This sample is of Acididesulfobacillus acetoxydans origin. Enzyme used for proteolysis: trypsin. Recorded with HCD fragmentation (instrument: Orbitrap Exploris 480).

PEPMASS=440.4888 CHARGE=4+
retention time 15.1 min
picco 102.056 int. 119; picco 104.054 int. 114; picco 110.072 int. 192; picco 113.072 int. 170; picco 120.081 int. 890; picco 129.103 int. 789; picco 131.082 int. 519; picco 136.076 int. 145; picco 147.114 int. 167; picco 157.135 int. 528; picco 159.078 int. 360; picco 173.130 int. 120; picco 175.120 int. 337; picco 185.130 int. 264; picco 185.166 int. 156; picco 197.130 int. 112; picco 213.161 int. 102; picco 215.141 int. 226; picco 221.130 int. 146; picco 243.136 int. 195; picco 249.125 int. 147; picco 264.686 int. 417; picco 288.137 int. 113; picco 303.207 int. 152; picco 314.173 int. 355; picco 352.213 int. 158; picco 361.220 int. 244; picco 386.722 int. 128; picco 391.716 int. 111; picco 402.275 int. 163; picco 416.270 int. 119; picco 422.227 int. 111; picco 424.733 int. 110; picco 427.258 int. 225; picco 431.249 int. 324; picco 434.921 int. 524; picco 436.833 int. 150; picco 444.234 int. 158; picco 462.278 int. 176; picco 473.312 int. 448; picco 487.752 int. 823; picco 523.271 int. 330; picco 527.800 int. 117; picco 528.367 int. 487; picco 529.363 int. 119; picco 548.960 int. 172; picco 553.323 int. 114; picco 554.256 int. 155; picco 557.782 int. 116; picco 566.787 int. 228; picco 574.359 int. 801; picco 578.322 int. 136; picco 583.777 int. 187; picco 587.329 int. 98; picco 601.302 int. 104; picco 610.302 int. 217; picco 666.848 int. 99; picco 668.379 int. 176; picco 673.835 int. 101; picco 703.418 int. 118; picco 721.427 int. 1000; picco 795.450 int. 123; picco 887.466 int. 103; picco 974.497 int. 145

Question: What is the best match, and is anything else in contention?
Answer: AIEILSSASDEDPKKR
ID confidence: 0.99

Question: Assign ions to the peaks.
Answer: {"imm E": 102.056, "a2": 157.135, "y1": 175.120, "b2": 185.130, "y4(2+)": 264.686, "b3": 314.173, "y6(2+)": 386.722, "b4": 427.258, "y7(2+)": 444.234, "y8(2+)": 487.752, "y9(2+)": 523.271, "y4": 528.367, "y10-H2O(2+)": 557.782, "y10(2+)": 566.787, "y11-H2O(2+)": 601.302, "y11(2+)": 610.302, "y12(2+)": 666.848, "y7": 887.466, "y8": 974.497}
Looks chimeric with: GTFTAVGVK/2 at m/z 440.25, with y1 147.114, b2 159.078, y3 303.207, y4 402.275, y5 473.312, y6 574.359, y7 721.427